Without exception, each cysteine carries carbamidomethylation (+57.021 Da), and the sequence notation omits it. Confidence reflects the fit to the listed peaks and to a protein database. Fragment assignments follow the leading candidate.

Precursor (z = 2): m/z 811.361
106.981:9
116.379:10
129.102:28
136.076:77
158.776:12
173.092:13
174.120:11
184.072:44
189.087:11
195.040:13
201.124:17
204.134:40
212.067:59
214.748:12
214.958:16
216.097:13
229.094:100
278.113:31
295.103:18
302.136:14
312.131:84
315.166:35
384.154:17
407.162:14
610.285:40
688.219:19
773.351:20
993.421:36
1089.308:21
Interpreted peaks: y2 = 204.134 | y5 = 610.285 | y6 = 773.351 | y8 = 993.421 | b2 = 229.094 | y1-H2O = 129.102 | y3-H2O = 315.166 | b2-NH3 = 212.067 | b3-H2O = 312.131 | b4-NH3 = 384.154 | internal TA = 173.092 | internal NT = 216.097 | internal YN = 278.113 | internal TAE = 302.136 | imm(Y) = 136.076
Matches:
* NNTAEVGYYNYEGK (high)
Elemental formula: C71H100N18O26
Theoretical neutral mass: 1620.7056 Da
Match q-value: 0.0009
Protein: Methyl-accepting chemotaxis protein (TPE_2184, S6A1G6)
Location: 241-254
Neutral mass: 1620.707 Da

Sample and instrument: The sample: organism: Treponema pedis; material: cell pellet. Digestion was done with trypsin. These spectra were measured on Q Exactive.